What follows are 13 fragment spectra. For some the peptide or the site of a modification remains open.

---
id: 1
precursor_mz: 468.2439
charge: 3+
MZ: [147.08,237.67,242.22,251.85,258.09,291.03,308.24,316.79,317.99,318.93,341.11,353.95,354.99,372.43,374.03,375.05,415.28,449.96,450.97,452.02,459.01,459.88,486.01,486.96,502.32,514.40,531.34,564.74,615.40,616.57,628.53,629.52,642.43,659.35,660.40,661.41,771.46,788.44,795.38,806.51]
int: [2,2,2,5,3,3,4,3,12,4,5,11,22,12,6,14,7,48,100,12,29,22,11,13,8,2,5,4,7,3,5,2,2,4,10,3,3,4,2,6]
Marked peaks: y1 +K (147.08) | y4 +QQQ (531.34) | y5 +Q[Deamidated] (660.40) | y6 +Q (788.44) | y7++ +I (450.97) | b4 (502.32) | b4++ (251.85) | b5 +I (615.40) | b5++ (308.24) | b6++ +Q (372.43) | y4-NH3 (514.40) | y6-NH3 (771.46) | b5 13C (616.57) | y5 13C (661.41)
First choice: HHVQIQQ[Deamidated]QQQK (toss-up, 55%) or HHVQIQ[Deamidated]QQQQK (long shot, 30%) or HHVQIQQQQQ[Deamidated]K (long shot, 5%)
Measured neutral mass: 1401.710 Da

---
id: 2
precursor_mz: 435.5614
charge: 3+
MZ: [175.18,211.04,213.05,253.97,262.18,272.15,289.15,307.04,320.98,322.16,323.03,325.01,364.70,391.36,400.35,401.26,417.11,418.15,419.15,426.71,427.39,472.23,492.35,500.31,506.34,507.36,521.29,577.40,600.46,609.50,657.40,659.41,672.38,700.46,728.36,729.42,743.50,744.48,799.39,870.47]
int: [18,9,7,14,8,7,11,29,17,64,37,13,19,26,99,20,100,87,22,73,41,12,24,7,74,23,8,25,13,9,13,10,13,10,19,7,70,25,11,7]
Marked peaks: y1 +R (175.18) | y2 +F (322.16) | y4 +AL (506.34) | y5 +A (577.40) | y5++ (289.15) | y6++ +A (325.01) | b6 (657.40) | b7 +A (728.36) | b7++ (364.70) | b8 +A (799.39) | b8++ (400.35) | b9 +A (870.47) | b10++ +L (492.35) | b8-H2O++ (391.36) | b9-H2O++ (426.71) | y4 13C (507.36) | b7 13C (729.42)
First choice: RNVS[Formyl]GDAAALFR (toss-up, 40%) or [Formyl]-RNVSGDAAALFR (toss-up, 40%)
Measured neutral mass: 1303.662 Da

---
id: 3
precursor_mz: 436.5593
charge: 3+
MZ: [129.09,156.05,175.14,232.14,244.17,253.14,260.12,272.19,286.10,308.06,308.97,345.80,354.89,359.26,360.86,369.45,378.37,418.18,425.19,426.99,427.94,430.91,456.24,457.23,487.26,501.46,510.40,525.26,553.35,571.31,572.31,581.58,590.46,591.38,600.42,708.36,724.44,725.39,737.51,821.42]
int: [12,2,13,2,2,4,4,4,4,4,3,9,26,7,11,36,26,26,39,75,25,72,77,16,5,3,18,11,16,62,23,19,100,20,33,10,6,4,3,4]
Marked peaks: y1 +R (175.14) | y4 +GSH (456.24) | y5 +N[Deamidated] (571.31) | y5++ (286.10) | y6 +H (708.36) | y6++ (354.89) | y7 +I (821.42) | y9++ +VV (510.40) | y10++ +C[Carbamidomethyl] (590.46) | b4 (487.26) | b4++ (244.17) | b5 +I (600.42) | b6 +H (737.51) | b6++ (369.45) | b7++ +N[Deamidated] (426.99) | y6-H2O++ (345.80) | y9-H2O++ (501.46) | b2-NH3 (272.19) | prec-H2O+++ (430.91) | y4 13C (457.23) | y5 13C (572.31)
First choice: KC[Carbamidomethyl]VVIHN[Deamidated]GSHR (near certain, 98%)
PTMs: carbamidomethylation on C2 and deamidation on N7
Calculated mass: 1306.6564 Da
Matched intensity: 71%
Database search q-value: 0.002
Measured neutral mass: 1306.656 Da
Order not fixed by the main ion series: G8-H10

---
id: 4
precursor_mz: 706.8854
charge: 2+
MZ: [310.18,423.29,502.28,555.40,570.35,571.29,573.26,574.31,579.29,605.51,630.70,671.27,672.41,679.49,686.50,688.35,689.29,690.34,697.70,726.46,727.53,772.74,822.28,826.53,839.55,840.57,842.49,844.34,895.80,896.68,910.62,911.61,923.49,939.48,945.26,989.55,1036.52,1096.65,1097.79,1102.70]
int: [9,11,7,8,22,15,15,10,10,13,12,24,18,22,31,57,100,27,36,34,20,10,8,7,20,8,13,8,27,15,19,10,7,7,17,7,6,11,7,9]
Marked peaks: y2 +YK (310.18) | y3 +L (423.29) | y4 +F (570.35) | y6 +GV (726.46) | y7 +L (839.55) | y8 +A (910.62) | y9 +W (1096.65) | y10++ +I (605.51) | b4 (502.28) | b5 +A (573.26) | b6 +L (686.50) | b8 +GV (842.49) | b9 +F (989.55) | b10 +L (1102.70) | b5-H2O (555.40) | prec-H2O++ (697.70) | y6 13C (727.53) | y7 13C (840.57) | y8 13C (911.61) | y9 13C (1097.79)
First choice: SDIWALGVFLYK as its M+1 isotope (near certain, 99%)
PTMs: none
Calculated mass: 1410.7547 Da
Matched intensity: 43%
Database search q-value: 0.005
Measured neutral mass: 1411.756 Da (M+1 peak)
Order not fixed by the main ion series: S1-D2, G7-V8, Y11-K12

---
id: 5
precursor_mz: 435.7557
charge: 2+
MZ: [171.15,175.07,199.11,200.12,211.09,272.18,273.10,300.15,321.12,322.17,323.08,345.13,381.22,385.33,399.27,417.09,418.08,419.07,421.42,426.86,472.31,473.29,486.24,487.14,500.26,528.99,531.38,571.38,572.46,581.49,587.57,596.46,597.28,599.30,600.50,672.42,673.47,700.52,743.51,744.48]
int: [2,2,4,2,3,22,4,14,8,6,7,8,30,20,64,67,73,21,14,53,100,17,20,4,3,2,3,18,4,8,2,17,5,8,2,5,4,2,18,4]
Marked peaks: y1 +R (175.07) | y2 +P (272.18) | y4 +TV (472.31) | y6 +DI (700.52) | b1 +[Acetyl]-K (171.15) | b3 +DI (399.27) | b4 +T (500.26) | b5 +V (599.30) | b5++ (300.15) | b3-H2O (381.22) | a5 (571.38) | prec-H2O++ (426.86) | y4 13C (473.29) | b5 13C (600.50)
First choice: [Acetyl]-KDITVPR (toss-up, 50%) or K[Acetyl]DITVPR (long shot, 15%)
Measured neutral mass: 869.497 Da

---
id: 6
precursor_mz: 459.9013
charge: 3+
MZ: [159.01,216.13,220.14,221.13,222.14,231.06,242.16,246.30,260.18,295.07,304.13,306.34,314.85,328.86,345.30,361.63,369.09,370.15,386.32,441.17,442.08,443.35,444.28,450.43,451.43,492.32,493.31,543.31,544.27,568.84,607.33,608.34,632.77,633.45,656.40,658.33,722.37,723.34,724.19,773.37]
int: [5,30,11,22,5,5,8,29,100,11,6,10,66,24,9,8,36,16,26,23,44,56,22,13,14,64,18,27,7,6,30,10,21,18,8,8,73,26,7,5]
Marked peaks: y4 (492.32) | y5 +D (607.33) | y5++ (304.13) | y6 +D (722.37) | y6++ (361.63) | y9++ +D[Carbamidomethyl]EI (568.84) | y10++ +K (632.77) | b2 +IK (242.16) | b4 +D[Carbamidomethyl]E (543.31) | b5 +I (656.40) | b5++ (328.86) | y2-NH3 (231.06) | b6++ or a3 (386.32) | y4 13C (493.31) | b4 13C (544.27) | y5 13C (608.34) | y6 13C (723.34)
First choice: IKD[Carbamidomethyl]EIDDPFTK (toss-up, 40%) or IKDE[Carbamidomethyl]IDDPFTK (long shot, 35%)
Measured neutral mass: 1376.682 Da

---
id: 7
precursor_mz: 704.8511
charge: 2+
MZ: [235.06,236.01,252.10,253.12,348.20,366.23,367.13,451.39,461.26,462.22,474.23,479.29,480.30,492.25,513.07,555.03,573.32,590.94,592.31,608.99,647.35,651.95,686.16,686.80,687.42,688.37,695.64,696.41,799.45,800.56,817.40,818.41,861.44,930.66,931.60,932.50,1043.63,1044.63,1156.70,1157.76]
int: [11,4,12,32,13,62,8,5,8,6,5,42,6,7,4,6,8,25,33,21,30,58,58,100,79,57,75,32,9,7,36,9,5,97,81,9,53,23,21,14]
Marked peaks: y3 +E[Carbamidomethyl]EK (462.22) | y5 +PE (688.37) | y6 +E (817.40) | y7 +I (930.66) | y8 +I (1043.63) | y9 +L (1156.70) | y10++ +H (647.35) | b2 +DH (253.12) | b3 +L (366.23) | b4 +I (479.29) | b5 +I (592.31) | b8++ +EPE (474.23) | y4-H2O (573.32) | y6-H2O (799.45) | b2-H2O (235.06) | b3-H2O (348.20) | b4-H2O (461.26) | a4 (451.39) | prec-H2O++ (695.64) | b3 13C (367.13) | b4 13C (480.30) | y8 13C (1044.63) | y9 13C (1157.76)
First choice: DHLIIEPEE[Carbamidomethyl]EK (long shot, 35%) or DHLIIEPEEE[Carbamidomethyl]K (long shot, 25%) or DHLIIEPE[Carbamidomethyl]EEK (long shot, 15%)
Measured neutral mass: 1407.688 Da

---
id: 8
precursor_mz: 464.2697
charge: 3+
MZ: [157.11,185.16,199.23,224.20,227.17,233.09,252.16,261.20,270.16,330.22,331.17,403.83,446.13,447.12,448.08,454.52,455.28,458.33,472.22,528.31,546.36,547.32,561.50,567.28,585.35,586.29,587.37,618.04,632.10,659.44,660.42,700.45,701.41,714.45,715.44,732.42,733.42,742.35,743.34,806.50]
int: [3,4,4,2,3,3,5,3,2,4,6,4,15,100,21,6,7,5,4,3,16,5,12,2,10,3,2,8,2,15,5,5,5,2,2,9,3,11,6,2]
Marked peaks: y3 +PSK (331.17) | y5 +SK (546.36) | y6 +L (659.44) | y6++ (330.22) | y7 +F (806.50) | y7++ (403.83) | y10++ +SDI (561.50) | y11++ +L (618.04) | b1 +[Formyl]-K (157.11) | b2 +L (270.16) | b4 +SD (472.22) | b5 +I (585.35) | b6 +F (732.42) | y5-H2O (528.31) | b2-H2O (252.16) | b4-NH3 (455.28) | b6-H2O (714.45) | y5 13C (547.32) | b5 13C (586.29) | y6 13C (660.42) | b6 13C (733.42)
First choice: [Formyl]-KLSDIFLSKPSK (very likely, 85%)
PTMs: formylation on the N-terminus
Calculated mass: 1389.7868 Da
Matched intensity: 39%
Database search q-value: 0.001
Measured neutral mass: 1389.787 Da
Order not fixed by the main ion series: S3-D4, S8-K9, P10-K12

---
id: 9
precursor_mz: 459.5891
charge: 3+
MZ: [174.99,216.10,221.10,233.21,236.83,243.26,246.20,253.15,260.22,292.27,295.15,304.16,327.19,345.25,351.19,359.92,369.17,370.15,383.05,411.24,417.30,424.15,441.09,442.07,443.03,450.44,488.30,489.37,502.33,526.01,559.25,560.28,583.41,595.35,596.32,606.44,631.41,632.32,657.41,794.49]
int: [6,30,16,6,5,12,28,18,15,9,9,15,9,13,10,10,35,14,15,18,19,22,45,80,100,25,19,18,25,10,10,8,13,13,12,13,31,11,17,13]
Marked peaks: y2 +LK (260.22) | y4 +IE (502.33) | y5 +E (631.41) | y6 +Y (794.49) | y8++ +QQ (526.01) | b2 +[Carbamidomethyl]-LR (327.19) | b4 +QQ (583.41) | b4++ (292.27) | b8++ (559.25) | y5 13C (632.32)
First choice: [Carbamidomethyl]-LRQQYEIELK (toss-up, 45%)
Measured neutral mass: 1375.745 Da

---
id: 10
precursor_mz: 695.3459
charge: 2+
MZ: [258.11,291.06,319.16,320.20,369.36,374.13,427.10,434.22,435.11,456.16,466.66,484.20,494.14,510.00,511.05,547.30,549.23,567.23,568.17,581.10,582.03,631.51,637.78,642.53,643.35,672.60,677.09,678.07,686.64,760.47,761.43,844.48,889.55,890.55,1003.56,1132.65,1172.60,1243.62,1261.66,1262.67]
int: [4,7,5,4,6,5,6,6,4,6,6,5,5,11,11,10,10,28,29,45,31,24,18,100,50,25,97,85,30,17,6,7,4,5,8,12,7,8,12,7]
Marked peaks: no assignments
First choice: none found
Measured neutral mass: 1388.677 Da

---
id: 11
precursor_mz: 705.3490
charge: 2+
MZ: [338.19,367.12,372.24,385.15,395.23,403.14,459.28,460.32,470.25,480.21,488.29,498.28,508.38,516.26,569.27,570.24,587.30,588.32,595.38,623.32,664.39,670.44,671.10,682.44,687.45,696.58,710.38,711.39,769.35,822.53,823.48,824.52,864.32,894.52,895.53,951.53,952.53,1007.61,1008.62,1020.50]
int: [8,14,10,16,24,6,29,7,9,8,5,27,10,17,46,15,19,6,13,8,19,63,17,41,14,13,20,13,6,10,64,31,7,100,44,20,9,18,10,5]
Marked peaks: y2 +YR (338.19) | y3 +G (395.23) | y4 +L (508.38) | y5 +S[Formyl] (623.32) | y6 +S (710.38) | y7 +I (823.48) | y8 +A (894.52) | y9 +I (1007.61) | b4 (403.14) | b5 +I (516.26) | b6 +A (587.30) | b4-H2O (385.15) | b5-H2O (498.28) | b7-H2O (682.44) | b8-H2O (769.35) | a5 (488.29) | b6-H2O or y10++ (569.27) | prec-H2O++ (696.58) | b6 13C (588.32) | y7 13C (824.52) | y8 13C (895.53) | y9 13C (1008.62)
First choice: EGSEIAISS[Formyl]LGYR (toss-up, 45%) or EGSEIAIS[Formyl]SLGYR (long shot, 15%)
Measured neutral mass: 1408.683 Da

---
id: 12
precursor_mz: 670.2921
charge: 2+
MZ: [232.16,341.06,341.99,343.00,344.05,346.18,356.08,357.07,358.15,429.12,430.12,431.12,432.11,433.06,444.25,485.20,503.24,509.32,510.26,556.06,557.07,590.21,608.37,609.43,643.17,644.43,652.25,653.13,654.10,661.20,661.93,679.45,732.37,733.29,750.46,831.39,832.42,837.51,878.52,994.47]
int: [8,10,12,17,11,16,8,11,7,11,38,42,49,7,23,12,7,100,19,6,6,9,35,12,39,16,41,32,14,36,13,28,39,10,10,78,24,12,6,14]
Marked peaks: y2 +GR (232.16) | y4 +YN (509.32) | y5 +V (608.37) | y6 +A (679.45) | y7 +A (750.46) | y8 +S (837.51) | b4 (503.24) | b5 +S (590.21) | b7 +AA (732.37) | b8 +V (831.39) | b9 +Y (994.47) | b3-H2O (356.08) | b4-H2O (485.20) | a3 or y3 (346.18) | y4 13C (510.26) | y5 13C (609.43) | b7 13C (733.29) | b8 13C (832.42)
First choice: [Formyl]-EESESAAVYNGR (likely, 80%) or EES[Formyl]ESAAVYNGR (long shot, 10%)
Measured neutral mass: 1338.570 Da

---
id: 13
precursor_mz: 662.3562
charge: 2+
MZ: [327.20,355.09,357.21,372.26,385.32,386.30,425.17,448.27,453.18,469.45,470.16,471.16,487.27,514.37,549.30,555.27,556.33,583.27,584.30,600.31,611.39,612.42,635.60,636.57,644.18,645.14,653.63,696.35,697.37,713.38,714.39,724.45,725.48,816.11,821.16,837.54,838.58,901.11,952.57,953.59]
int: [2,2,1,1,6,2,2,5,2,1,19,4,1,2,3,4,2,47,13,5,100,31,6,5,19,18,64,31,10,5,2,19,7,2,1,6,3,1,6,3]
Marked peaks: y3 +PIR (385.32) | y4 +E (514.37) | y5 +P (611.39) | y6 +L (724.45) | y7 +L (837.54) | y8 +D (952.57) | b4 (600.31) | b5 +L (713.38) | b3-NH3 (470.16) | b4-NH3 (583.27) | b5-NH3 (696.35) | prec-H2O++ (653.63) | y3 13C (386.30) | b3-NH3 13C (471.16) | b4-NH3 13C (584.30) | y5 13C (612.42) | b5-NH3 13C (697.37) | b5 13C (714.39) | y6 13C (725.48) | y7 13C (838.58) | y8 13C (953.59)
First choice: [Carbamidomethyl]-QWDLLPEPIR (likely, 65%)
Measured neutral mass: 1322.698 Da

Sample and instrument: Sample organism: Saccharomyces cerevisiae. Digestion of the proteins employed trypsin. MS used: Orbitrap Fusion. Fragment masses are of low resolution, good to about 0.5 m/z.